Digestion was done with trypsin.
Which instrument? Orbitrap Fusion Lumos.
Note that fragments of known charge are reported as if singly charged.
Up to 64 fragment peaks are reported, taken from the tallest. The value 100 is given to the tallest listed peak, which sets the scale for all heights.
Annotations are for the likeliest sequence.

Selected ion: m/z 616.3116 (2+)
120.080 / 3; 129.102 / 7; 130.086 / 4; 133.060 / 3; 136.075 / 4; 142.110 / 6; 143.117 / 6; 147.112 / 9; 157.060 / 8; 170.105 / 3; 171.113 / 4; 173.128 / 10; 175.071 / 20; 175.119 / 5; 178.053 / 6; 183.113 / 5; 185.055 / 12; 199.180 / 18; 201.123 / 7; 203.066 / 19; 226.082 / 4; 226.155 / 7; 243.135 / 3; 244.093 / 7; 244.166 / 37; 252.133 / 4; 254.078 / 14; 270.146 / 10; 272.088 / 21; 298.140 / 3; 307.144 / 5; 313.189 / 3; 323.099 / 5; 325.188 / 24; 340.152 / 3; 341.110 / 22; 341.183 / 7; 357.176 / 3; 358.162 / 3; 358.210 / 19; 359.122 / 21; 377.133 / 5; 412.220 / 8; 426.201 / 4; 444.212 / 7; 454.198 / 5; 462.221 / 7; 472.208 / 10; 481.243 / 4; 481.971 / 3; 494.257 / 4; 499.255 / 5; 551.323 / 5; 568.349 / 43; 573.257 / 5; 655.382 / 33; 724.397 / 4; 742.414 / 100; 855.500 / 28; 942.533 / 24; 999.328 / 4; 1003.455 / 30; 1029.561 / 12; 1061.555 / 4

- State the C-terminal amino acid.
  K (lysine).

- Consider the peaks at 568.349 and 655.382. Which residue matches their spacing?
  For a gap of 87.033, the match is serine (S), with residue mass 87.032.

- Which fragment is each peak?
  y(1) 147.112 | y(2) 244.166 | y(3) 358.210 | y(5) 568.349 | y(6) 655.382 | y(7) 742.414 | y(8) 855.500 | y(9) 942.533 | y(10) 1029.561 | b(2) 203.066 | b(4) 377.133 | y(1)-H2O 129.102 | y(1)-NH3 130.086 | y(2)-H2O 226.155 | y(3)-NH3 341.183 | y(5)-NH3 551.323 | y(7)-H2O 724.397 | b(2)-H2O 185.055 | b(3)-H2O 272.088 | b(4)-H2O 359.122 | b(5)-H2O 472.208 | a(2) 175.071 | int. SL-CO 173.128 | int. SL-H2O 183.113 | int. SL 201.123 | int. PLN 325.188 | int. SPLN 412.220

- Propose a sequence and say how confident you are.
  DSSSLSSPLNPK
Confidence: 0.99